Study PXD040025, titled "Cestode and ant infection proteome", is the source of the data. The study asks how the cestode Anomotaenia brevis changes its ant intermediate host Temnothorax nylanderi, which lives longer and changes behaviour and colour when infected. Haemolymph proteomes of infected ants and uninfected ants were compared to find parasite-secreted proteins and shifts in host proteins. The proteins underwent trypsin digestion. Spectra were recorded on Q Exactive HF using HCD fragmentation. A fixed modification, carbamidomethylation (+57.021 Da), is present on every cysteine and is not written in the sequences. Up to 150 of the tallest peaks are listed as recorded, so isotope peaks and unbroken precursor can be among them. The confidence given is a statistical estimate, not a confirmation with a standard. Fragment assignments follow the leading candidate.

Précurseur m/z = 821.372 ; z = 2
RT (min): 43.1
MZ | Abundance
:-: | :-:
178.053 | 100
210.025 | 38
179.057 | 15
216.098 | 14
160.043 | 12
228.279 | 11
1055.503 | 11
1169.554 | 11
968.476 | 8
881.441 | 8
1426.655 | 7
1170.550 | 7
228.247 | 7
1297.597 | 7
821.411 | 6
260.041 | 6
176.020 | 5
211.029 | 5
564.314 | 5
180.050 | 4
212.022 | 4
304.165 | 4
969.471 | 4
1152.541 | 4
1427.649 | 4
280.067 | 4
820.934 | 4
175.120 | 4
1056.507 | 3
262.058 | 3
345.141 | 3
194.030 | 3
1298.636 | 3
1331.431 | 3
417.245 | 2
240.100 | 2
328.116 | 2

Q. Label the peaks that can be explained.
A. [(216.098, "b2"), (1055.503, "y9"), (1169.554, "y10"), (968.476, "y8"), (881.441, "y7"), (1426.655, "y12"), (1170.550, "y10 isotope"), (1297.597, "y11"), (564.314, "y4"), (304.165, "y2"), (969.471, "y8 isotope"), (1152.541, "y10-NH3"), (1427.649, "y12 isotope"), (175.120, "y1"), (1056.507, "y9 isotope"), (345.141, "b3"), (417.245, "y3"), (328.116, "b3-NH3")]

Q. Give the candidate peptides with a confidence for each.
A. SQEQNSSSTEFLER, 99%

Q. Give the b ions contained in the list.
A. b2 and b3.